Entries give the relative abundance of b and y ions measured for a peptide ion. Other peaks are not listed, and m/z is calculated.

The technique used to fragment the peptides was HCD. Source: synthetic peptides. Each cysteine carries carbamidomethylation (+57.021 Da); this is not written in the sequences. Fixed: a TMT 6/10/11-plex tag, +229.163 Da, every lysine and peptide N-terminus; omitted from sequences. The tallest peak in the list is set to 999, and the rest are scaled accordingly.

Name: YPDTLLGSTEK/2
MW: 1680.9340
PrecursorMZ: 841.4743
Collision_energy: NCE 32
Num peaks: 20
376.28 250 y1
393.23 999 b1
490.29 10 b2
505.32 70 y2
605.31 450 b3
606.37 50 y3
645.36 60 y10++
693.40 90 y4
706.36 100 b4
750.42 440 y5
819.45 290 b5
863.50 240 y6
932.53 120 b6
976.59 110 y7
989.55 40 b7
1077.64 370 y8
1177.63 20 b9
1192.66 50 y9
1289.71 959 y10
1306.67 90 b10

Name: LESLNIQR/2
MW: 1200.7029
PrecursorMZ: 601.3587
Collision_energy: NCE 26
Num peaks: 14
175.12 879 y1
303.18 80 y2
343.25 380 b1
416.26 40 y3
472.30 410 b2
530.30 80 y4
559.33 240 b3
643.39 80 y5
672.41 300 b4
730.42 529 y6
786.46 999 b5
859.46 629 y7
899.54 649 b6
1027.60 639 b7

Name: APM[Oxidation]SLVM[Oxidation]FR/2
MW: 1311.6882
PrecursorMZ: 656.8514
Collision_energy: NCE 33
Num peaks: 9
175.12 190 y1
301.21 999 b1
322.19 95 y2
506.75 95 y8++
632.33 48 b4
745.41 95 b5
768.41 48 y6
844.48 95 b6
1012.50 95 y8

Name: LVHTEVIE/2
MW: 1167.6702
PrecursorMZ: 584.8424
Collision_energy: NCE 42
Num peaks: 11
148.06 77 y1
261.14 102 y2
340.72 692 b4++
343.25 359 b1
405.24 500 b5++
442.32 999 b2
454.77 38 b6++
579.38 359 b3
680.43 77 b4
809.47 115 b5
908.54 13 b6

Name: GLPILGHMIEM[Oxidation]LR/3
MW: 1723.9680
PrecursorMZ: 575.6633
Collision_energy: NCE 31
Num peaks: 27
175.12 110 y1
287.19 10 b1
288.20 30 y2
400.28 539 b2
435.24 60 y3
459.29 999 b7++
473.24 569 y7++
497.33 50 b3
501.75 320 y8++
524.81 500 b8++
558.29 140 y9++
564.28 250 y4
581.35 150 b9++
610.41 819 b4
645.88 130 b10++
663.36 50 y11++
677.37 569 y5
719.39 90 b11++
719.90 70 y12++
723.50 310 b5
775.94 20 b12++
780.52 869 b6
808.41 559 y6
917.58 20 b7
945.46 60 y7
1002.49 170 y8
1115.57 30 y9

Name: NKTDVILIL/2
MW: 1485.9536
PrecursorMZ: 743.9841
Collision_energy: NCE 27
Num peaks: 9
245.19 40 y2
459.28 170 b4++
508.81 90 b5++
565.35 350 b6++
621.89 999 b7++
678.44 769 b8++
1016.61 10 b5
1129.70 20 b6
1242.78 20 b7

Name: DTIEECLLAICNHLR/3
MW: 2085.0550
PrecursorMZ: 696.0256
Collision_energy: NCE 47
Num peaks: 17
175.12 390 y1
288.20 130 y2
345.20 310 b1
350.17 30 y5++
425.26 100 y3
446.24 749 b2
539.30 130 y4
559.33 769 b3
688.37 999 b4
699.34 320 y5
812.42 190 y6
817.41 609 b5
883.46 280 y7
977.44 280 b6
996.54 140 y8
1090.53 40 b7
1109.62 30 y9

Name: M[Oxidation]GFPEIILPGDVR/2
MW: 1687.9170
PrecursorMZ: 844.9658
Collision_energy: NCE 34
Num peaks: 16
175.12 100 y1
274.19 999 y2
377.21 50 b1
434.23 30 b2
543.29 100 y5
581.30 110 b3
656.37 40 y6
769.46 30 y7
807.39 30 b5
882.54 40 y8
920.47 30 b6
1033.56 20 b7
1108.64 110 y10
1146.64 30 b8
1312.73 30 y12
1415.74 10 b11